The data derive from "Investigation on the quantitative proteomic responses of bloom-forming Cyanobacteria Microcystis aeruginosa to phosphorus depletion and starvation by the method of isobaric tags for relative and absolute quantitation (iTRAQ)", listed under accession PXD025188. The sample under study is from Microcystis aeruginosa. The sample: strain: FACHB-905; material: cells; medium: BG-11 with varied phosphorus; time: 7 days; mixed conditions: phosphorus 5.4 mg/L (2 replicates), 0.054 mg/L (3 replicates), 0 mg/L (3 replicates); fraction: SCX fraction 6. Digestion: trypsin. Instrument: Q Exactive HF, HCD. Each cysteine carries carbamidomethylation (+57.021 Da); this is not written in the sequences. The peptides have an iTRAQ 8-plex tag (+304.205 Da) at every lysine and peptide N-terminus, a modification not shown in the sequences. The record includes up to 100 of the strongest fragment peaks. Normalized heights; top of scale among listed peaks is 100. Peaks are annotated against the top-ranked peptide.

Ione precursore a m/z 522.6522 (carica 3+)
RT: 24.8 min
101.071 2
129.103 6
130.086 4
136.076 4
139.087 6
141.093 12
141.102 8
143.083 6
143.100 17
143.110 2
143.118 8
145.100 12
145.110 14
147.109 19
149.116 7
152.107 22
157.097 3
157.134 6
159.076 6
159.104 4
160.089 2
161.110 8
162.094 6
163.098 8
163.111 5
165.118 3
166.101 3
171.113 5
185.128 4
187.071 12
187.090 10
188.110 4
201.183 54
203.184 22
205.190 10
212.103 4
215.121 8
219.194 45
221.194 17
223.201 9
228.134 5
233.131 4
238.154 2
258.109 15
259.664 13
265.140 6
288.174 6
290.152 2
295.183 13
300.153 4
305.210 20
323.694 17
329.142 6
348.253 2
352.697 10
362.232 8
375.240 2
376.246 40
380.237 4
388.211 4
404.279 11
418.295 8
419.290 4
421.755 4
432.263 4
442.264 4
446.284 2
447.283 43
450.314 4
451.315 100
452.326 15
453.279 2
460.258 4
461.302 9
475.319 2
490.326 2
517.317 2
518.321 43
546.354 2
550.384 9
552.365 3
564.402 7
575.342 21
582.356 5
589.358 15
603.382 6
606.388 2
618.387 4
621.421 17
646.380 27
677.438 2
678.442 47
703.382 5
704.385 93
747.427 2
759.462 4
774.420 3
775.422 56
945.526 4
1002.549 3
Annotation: 143.083 = int(AA) | 143.118 = int(IG-CO) | 157.134 = int(AI-CO) | 159.076 = int(AD-CO) | 171.113 = int(IG) | 185.128 = int(AI) | 187.071 = int(AD) | 228.134 = int(IGG) | 258.109 = int(AAD) | 300.153 = int(DAI) | 305.210 = cleaved tag | 329.142 = int(AAAD) | 348.253 = a1 | 376.246 = b1 | 419.290 = a2 | 447.283 = b2 | 451.315 = y1 | 490.326 = a3 | 518.321 = b3 | 564.402 = y2 | 589.358 = b4 | 621.421 = y3 | 678.442 = y4 | 704.385 = b5 | 747.427 = a6 | 775.422 = b6 | 945.526 = b8 | 1002.549 = b9
Likeliest peptide: AAAADAIGGLK (high)
Modified residues: only the fixed ones | Chemical formula: C55[13C]14H120N18[15N]2O20 | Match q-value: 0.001 | Organism: Microcystis aeruginosa | Residues whose order the peaks leave open: none